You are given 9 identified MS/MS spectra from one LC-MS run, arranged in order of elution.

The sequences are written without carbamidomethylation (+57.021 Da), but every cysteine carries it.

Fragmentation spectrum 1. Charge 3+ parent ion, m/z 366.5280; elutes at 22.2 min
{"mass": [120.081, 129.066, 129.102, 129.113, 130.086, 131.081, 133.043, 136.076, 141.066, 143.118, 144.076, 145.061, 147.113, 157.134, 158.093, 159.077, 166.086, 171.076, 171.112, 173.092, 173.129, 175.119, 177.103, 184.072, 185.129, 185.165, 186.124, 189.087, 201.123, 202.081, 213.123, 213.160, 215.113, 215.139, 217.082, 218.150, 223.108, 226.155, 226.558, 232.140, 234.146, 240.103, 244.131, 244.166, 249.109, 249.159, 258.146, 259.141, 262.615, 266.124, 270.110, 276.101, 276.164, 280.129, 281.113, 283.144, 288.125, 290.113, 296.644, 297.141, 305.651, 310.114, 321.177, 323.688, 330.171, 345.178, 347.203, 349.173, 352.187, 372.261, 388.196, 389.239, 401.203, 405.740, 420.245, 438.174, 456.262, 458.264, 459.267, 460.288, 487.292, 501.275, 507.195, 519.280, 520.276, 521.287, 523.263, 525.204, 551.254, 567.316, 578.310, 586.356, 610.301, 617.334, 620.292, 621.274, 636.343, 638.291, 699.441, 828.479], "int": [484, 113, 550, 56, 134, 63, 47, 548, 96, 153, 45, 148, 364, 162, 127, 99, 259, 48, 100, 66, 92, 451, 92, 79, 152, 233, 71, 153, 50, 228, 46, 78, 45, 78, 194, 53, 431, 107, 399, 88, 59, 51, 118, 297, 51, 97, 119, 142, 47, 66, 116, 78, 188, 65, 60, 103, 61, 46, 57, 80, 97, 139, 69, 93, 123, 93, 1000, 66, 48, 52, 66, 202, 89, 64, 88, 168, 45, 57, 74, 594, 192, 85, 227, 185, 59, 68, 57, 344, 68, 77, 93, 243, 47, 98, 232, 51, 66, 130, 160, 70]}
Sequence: DGHQSLIATR (0.99)
Molecular formula: C45H76N16O16
Bonds covered: 7 of 9
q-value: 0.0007
Observed mass: 1096.562 Da
Interpreted peaks: 347.20: y3, 460.29: y4, 175.12: y1, 525.20: b5, 507.20: b5-H2O, 276.16: y2, 438.17: b4, 145.06: a2, 259.14: y2-NH3, 310.11: b3, 638.29: b6, 158.09: y1-NH3, 129.11: imm R
Probable co-eluting peptide: IASELVDKPK, 3+, precursor 367.22. Ions: 147.11: y1, 185.13: b2, 244.17: y2, 372.26: y3, 401.20: b4, 586.36: y5, 699.44: y6, 828.48: y7

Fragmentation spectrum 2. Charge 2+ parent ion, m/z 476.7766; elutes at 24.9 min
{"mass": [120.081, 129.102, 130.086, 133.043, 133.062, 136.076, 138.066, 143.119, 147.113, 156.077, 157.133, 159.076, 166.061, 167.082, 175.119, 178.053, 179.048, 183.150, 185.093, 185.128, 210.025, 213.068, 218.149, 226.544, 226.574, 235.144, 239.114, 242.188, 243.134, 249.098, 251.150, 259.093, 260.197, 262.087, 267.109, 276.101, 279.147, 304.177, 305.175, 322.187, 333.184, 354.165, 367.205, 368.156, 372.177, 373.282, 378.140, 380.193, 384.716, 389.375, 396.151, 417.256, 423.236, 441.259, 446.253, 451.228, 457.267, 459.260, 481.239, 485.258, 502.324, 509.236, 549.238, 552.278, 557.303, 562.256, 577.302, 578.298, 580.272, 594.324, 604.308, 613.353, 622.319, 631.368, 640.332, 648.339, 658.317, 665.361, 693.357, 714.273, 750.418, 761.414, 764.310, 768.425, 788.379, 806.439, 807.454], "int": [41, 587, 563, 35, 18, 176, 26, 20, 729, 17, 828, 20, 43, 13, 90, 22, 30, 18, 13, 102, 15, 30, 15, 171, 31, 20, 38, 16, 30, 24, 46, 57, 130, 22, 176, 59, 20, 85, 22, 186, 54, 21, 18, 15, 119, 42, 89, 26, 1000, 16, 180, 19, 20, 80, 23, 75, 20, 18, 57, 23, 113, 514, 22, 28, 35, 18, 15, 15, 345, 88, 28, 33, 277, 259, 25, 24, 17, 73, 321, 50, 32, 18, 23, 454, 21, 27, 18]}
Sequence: AIHEELIK (0.99)
Molecular formula: C43H73N11O13
Bonds covered: 7 of 7
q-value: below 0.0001
Observed mass: 951.539 Da
Interpreted peaks: 384.72: y6^2+, 157.13: a2, 147.11: y1, 129.10: y1-H2O, 130.09: y1-NH3, 509.24: IHEE internal, 768.43: y6, 580.27: b5, 693.36: b6, 631.37: y5, 322.19: b3, 396.15: HEE internal, 267.11: HE internal, 260.20: y2, 372.18: EEL internal, 502.32: y4, 185.13: b2, 378.14: HEE-H2O internal, 304.18: b3-H2O, 441.26: y7^2+, 451.23: b4, 665.36: a6, 259.09: EE internal, 251.15: IH internal, 373.28: y3, 239.11: HE-CO internal, 613.35: y5-H2O, 750.42: y6-H2O, 243.13: EL internal, 552.28: a5, 806.44: b7, 380.19: IHE internal, 249.10: HE-H2O internal, 485.26: EELI internal, 354.17: EEL-H2O internal, 423.24: a4, 562.26: b5-H2O, 242.19: y2-H2O

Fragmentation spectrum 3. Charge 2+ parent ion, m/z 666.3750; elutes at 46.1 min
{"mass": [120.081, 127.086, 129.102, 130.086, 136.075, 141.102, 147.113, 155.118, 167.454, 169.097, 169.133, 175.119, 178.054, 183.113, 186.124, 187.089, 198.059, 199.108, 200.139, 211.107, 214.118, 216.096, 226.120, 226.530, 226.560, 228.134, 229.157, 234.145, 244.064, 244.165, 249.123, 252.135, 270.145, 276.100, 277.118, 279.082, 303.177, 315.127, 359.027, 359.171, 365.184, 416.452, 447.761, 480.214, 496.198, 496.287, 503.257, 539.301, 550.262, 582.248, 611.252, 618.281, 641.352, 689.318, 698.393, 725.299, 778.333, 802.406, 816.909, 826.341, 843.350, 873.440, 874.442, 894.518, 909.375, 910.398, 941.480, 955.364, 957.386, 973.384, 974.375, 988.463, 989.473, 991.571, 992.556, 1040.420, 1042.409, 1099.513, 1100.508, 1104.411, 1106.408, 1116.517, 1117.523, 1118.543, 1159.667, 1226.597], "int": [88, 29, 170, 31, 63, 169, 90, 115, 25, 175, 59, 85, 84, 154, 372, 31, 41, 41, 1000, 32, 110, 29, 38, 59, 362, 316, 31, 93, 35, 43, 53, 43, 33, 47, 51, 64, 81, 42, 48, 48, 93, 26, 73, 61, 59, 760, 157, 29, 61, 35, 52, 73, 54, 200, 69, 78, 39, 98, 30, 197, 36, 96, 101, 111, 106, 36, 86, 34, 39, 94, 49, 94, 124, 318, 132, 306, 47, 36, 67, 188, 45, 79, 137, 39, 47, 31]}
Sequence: ATPAPPVGPALGQR (0.98)
Molecular formula: C59H98N18O17
Bonds covered: 7 of 13
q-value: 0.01
Observed mass: 1330.735 Da
Interpreted peaks: 496.29: y10^2+, 991.57: y10, 894.52: y9, 175.12: y1, 303.18: y2, 447.76: y9^2+, 698.39: y7, 1159.67: y12, 252.14: b3-H2O, 270.15: b3
Probable co-eluting peptide: NIM[Oxidation]MTNMDMSK, 2+, precursor 666.28. Ions: 147.11: y1, 228.13: b2, 234.15: y2, 365.18: y3, 480.21: y4, 611.25: y5, 725.30: y6, 826.34: y7, 957.39: y8, 1104.41: y9

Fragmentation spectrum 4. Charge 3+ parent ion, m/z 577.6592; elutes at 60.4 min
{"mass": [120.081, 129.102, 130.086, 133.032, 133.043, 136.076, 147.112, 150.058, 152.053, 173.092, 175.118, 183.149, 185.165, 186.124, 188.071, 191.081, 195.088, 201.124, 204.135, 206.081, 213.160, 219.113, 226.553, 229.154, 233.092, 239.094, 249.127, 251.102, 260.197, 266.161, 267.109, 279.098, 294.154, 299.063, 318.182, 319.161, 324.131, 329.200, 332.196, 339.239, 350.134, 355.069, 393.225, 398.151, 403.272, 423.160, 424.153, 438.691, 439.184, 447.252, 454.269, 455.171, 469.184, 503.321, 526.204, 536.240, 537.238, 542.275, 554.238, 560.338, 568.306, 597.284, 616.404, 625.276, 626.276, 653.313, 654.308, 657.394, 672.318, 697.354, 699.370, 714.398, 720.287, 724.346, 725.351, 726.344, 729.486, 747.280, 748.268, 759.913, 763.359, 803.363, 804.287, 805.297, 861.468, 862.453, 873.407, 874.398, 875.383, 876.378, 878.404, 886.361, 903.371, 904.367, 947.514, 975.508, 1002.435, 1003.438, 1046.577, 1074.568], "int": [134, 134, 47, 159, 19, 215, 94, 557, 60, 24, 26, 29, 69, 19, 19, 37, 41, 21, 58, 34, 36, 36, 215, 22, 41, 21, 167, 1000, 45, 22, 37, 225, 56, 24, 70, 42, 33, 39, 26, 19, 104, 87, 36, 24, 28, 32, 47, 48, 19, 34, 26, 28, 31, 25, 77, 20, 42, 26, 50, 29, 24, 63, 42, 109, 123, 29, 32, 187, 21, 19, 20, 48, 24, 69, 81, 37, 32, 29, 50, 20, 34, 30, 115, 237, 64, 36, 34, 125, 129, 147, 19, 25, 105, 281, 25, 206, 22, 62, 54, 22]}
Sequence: VIMRVDFNVPLKDGK (0.90)
Molecular formula: C78H131N21O21S
Bonds covered: 10 of 14
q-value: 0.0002
Observed mass: 1729.956 Da
Interpreted peaks: 975.51: b8, 657.39: y6, 120.08: imm F, 129.10: y1-H2O, 147.11: y1, 185.17: a2, 861.47: b7, 204.14: y2, 1046.58: a9, 714.40: b6, 130.09: y1-NH3, 319.16: y3, 329.20: y6^2+, 213.16: b2, 447.25: y4, 560.34: y5, 947.51: a8, 1074.57: b9, 759.91: y13^2+, 186.12: y2-H2O

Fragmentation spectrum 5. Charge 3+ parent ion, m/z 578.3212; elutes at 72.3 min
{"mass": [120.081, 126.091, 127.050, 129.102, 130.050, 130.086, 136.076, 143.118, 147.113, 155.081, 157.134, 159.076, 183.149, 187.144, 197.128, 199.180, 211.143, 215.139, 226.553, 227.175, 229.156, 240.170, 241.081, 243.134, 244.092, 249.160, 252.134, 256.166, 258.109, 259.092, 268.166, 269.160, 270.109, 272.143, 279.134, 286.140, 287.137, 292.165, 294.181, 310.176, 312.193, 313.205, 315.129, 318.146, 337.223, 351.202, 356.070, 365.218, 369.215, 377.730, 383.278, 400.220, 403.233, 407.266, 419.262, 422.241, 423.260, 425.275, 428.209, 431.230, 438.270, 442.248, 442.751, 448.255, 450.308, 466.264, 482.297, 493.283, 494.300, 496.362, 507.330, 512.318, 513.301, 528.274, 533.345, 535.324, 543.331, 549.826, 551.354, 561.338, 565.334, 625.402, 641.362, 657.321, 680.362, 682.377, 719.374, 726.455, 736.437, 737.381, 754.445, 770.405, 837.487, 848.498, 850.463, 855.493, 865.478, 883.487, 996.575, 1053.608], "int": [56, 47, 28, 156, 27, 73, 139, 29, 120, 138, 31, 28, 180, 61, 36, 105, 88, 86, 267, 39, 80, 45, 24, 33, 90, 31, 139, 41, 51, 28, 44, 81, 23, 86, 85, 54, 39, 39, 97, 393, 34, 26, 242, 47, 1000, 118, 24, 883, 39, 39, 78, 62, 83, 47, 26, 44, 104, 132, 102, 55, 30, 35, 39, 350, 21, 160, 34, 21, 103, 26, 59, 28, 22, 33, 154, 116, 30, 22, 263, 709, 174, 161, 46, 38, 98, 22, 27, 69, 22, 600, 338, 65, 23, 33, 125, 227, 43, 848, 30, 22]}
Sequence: LLRIEEELGDAAIYK (0.99)
Molecular formula: C78H129N19O25
Bonds covered: 13 of 14
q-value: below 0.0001
Observed mass: 1731.942 Da
Interpreted peaks: 883.49: b7, 737.38: y7, 310.18: y2, 754.45: b6, 315.13: GDAA internal, 855.49: a7, 565.33: y5, 625.40: b5, 129.10: y1-H2O, 136.08: imm Y, 850.46: y8, 147.11: y1, 199.18: a2, 423.26: y3, 494.30: y4, 680.36: y6, 244.09: GDA internal, 383.28: b3, 130.09: y1-NH3, 726.46: a6, 286.14: LGD internal, 258.11: DAA internal, 240.17: b4-NH3^2+, 865.48: b7-H2O, 256.17: AAI internal, 369.22: b6-NH3^2+, 292.17: y2-H2O, 442.75: b7^2+ iso1, 227.18: b2, 377.73: b6^2+, 442.25: b7^2+, 528.27: RIEE internal, 996.58: b8, 512.32: LRIE internal, 719.37: y7-H2O, 496.36: b4, 313.21: b5^2+, 736.44: b6-H2O

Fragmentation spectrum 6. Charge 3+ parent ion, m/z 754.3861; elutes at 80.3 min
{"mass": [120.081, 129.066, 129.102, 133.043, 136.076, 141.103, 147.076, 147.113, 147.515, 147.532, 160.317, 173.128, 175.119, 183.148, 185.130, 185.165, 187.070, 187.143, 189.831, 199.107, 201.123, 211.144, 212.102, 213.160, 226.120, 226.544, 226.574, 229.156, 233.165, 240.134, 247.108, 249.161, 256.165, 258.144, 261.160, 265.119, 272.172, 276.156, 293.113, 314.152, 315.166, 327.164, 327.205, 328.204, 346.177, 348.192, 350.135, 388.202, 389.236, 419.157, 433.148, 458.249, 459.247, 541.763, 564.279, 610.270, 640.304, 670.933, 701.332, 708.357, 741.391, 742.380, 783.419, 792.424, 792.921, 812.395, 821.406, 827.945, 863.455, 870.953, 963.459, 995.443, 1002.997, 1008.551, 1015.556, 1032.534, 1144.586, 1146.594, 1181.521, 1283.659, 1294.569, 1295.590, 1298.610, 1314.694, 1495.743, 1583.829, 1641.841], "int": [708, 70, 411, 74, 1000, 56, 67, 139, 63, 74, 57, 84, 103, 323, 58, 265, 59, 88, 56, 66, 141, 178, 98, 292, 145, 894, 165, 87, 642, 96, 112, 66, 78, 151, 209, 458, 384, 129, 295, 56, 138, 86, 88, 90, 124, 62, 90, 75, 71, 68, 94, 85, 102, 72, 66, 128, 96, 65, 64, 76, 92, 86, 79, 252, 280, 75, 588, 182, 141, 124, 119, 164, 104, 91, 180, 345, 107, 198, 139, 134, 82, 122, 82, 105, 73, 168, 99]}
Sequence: YEGSVAAPTAGLHFTEQLLEK (0.99)
Molecular formula: C102H157N25O33
Bonds covered: 11 of 20
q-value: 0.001
Observed mass: 2260.136 Da
Interpreted peaks: 136.08: imm Y, 120.08: imm F, 265.12: a2, 129.10: y1-H2O, 293.11: b2, 792.92: y14^2+ iso1, 792.42: y14^2+, 827.95: y15^2+, 1583.83: y14, 258.14: y2-H2O, 863.46: y16^2+, 147.11: y1, 315.17: GSVA internal, 276.16: y2, 1144.59: y9, 1314.69: y11, 240.13: AAP internal, 350.14: b3, 327.16: PTAG internal, 783.42: y14-H2O^2+, 389.24: y3, 419.16: b4-H2O, 564.28: y9-NH3^2+, 701.33: b14^2+

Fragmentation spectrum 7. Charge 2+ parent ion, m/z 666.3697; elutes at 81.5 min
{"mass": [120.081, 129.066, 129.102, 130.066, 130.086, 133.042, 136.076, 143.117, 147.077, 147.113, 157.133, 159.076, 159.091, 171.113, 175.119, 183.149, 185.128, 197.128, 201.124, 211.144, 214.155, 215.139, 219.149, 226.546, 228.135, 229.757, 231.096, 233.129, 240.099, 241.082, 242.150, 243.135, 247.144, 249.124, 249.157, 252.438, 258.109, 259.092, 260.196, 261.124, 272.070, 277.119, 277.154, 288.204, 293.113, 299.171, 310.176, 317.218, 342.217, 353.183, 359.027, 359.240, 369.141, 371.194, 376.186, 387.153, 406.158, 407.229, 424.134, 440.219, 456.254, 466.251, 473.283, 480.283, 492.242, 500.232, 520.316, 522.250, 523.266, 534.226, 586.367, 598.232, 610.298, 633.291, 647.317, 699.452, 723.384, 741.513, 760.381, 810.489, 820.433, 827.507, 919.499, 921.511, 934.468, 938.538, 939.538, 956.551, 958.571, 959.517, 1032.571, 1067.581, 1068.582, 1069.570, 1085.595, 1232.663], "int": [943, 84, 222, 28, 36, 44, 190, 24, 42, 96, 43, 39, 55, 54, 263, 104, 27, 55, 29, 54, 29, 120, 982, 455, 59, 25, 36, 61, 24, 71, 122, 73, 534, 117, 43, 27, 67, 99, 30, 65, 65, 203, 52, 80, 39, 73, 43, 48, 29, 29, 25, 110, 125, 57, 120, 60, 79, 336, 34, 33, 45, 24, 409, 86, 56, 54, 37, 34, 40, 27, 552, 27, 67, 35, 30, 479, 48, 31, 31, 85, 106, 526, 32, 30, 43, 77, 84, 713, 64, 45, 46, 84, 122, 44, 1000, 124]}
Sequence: VFEEQLINALR (0.99)
Molecular formula: C60H98N16O18
Bonds covered: 10 of 10
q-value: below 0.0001
Observed mass: 1330.725 Da
Interpreted peaks: 1085.60: y9, 219.15: a2, 120.08: imm F, 956.55: y8, 586.37: y5, 247.14: b2, 827.51: y7, 699.45: y6, 473.28: y4, 175.12: y1, 277.12: FE internal, 369.14: EEQ-H2O internal, 1232.66: y10, 376.19: b3, 249.12: FE-CO internal, 359.24: y3, 259.09: EE internal, 810.49: y7-NH3, 1067.58: y9-H2O, 939.54: y8-H2O iso1, 288.20: y2, 406.16: FEE internal, 938.54: y8-H2O, 299.17: INA internal, 241.08: EE-H2O internal, 258.11: EQ internal, 387.15: EEQ internal, 228.14: IN internal, 500.23: EEQL internal, 456.25: y4-NH3, 157.13: AL-CO internal, 231.10: EE-CO internal, 633.29: b5, 342.22: y3-NH3, 185.13: AL internal, 240.10: EQ-H2O internal
Probable co-eluting peptide: GALEYIYIPYK, 2+, precursor 665.36. Ions: 129.07: b2, 147.11: y1, 242.15: b3, 310.18: y2, 371.19: b4, 407.23: y3, 520.32: y4, 959.52: y7

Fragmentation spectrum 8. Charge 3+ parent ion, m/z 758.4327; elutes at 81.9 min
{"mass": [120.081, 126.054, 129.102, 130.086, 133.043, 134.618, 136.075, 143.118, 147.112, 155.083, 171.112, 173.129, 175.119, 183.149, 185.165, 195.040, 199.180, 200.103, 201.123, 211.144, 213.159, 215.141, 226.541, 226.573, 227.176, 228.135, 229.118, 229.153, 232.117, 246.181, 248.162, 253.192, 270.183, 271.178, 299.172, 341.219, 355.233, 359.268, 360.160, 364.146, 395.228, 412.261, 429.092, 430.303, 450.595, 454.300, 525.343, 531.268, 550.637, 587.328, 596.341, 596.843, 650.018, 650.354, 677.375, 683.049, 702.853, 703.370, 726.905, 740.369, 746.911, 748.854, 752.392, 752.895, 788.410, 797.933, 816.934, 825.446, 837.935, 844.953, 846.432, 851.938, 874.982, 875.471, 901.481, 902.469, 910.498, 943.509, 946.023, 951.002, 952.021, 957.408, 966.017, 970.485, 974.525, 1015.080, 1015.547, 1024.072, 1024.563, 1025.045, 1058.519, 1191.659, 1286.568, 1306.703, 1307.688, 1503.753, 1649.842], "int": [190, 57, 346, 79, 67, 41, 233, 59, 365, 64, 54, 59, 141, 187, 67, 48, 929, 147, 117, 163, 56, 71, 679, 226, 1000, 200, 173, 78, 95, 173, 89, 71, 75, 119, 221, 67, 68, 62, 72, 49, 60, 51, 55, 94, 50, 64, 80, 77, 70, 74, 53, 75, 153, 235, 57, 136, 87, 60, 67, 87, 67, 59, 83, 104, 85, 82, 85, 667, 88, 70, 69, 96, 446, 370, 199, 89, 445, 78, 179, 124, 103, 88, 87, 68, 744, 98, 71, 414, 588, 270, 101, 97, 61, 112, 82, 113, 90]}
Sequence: LLVGAAVGTGKDTFERVEALVK (0.99)
Molecular formula: C102H173N27O31
Bonds covered: 12 of 21
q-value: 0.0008
Observed mass: 2272.276 Da
Interpreted peaks: 227.18: b2, 199.18: a2, 974.53: y19^2+, 825.45: y15^2+, 874.98: y16^2+, 910.50: y17^2+, 1024.07: y20^2+, 147.11: y1, 129.10: y1-H2O, 650.35: y19^3+ iso1, 299.17: VGAA internal, 228.14: VGA internal, 901.48: y17-H2O^2+, 120.08: imm F, 946.02: y18^2+, 246.18: y2, 229.12: VE internal, 650.02: y19^3+, 200.10: GAA internal, 683.05: y20^3+, 201.12: VE-CO internal, 1306.70: y11, 1191.66: y10, 430.30: y4, 966.02: y19-NH3^2+, 788.41: y14-NH3^2+, 816.93: y15-NH3^2+, 525.34: b6, 130.09: y1-NH3, 229.15: y2-NH3, 270.18: LVG internal, 596.84: y10^2+ iso1, 587.33: y10-H2O^2+, 1015.55: y20-NH3^2+, 185.17: LV-CO internal, 341.22: LVGA internal, 454.30: b5, 359.27: y3, 143.12: AV-CO internal, 213.16: LV internal, 171.11: AV internal, 596.34: y10^2+

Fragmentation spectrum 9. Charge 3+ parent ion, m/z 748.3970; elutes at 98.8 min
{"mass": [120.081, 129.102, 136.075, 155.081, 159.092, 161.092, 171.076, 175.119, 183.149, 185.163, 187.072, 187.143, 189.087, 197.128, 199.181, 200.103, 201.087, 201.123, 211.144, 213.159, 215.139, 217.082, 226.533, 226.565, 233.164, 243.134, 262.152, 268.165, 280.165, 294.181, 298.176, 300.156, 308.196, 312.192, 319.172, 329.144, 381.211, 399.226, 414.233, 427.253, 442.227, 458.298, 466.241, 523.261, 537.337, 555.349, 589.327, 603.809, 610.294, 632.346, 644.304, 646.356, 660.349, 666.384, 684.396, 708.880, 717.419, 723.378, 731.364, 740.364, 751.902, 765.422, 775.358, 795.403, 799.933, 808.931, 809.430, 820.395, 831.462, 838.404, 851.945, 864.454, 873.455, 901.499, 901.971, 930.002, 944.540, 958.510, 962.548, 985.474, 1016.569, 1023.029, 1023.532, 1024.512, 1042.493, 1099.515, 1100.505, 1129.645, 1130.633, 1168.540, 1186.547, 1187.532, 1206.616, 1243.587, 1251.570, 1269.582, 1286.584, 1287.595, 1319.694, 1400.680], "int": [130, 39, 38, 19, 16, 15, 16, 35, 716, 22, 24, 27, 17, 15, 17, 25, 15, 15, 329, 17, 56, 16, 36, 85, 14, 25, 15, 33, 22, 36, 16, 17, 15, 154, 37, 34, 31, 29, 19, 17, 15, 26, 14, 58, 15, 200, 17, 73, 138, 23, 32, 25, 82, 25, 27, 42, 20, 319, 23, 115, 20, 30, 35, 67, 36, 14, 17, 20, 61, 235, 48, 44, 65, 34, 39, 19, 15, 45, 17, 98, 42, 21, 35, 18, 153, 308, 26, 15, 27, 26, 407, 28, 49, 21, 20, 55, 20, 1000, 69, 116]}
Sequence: AGAEIVLSDEEIDAIKDVLSR (0.90)
Molecular formula: C96H163N25O36
Bonds covered: 12 of 20
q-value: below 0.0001
Observed mass: 2242.169 Da
Interpreted peaks: 985.47: b10, 795.40: y14^2+, 851.95: y15^2+, 1016.57: y9, 175.12: y1, 329.14: b4, 200.10: b3, 717.42: y6, 414.23: a5, 589.33: y5, 262.15: y2, 1129.65: y10, 442.23: b5

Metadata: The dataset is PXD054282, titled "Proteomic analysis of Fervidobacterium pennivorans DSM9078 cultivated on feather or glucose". This sample is of Fervidobacterium pennivorans DSM 9078 origin. Proteolysis: trypsin. The spectra were recorded on Orbitrap Exploris 480.